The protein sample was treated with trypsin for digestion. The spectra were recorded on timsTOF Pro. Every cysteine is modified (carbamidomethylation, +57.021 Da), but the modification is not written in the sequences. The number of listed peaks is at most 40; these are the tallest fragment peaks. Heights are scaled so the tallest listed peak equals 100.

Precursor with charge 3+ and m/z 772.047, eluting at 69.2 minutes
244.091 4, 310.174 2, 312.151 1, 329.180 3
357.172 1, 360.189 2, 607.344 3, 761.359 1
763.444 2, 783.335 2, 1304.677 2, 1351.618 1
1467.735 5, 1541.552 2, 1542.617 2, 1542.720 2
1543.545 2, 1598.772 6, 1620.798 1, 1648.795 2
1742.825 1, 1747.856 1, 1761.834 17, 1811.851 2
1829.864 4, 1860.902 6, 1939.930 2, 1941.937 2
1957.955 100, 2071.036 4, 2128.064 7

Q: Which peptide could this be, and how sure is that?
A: DAGLPVYMYEFQHRPSIYK
Conf.: very strong

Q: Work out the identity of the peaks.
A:
310.17: y2+
607.34: y5+
763.44: y6+
1304.68: y10+
1467.74: y11+
1598.77: y12+
1761.83: y13+
1860.90: y14+
1957.96: y15+
2071.04: y16+
2128.06: y17+
244.09: b3+
357.17: b4+
1939.93: y15-H2O+
329.18: a4+
360.19: internal PVY
783.34: internal PVYMYE

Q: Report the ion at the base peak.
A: Identity of m/z 1957.955: y15+ - the last 15 residues (PVYMYEFQHRPSIYK), charge 1+.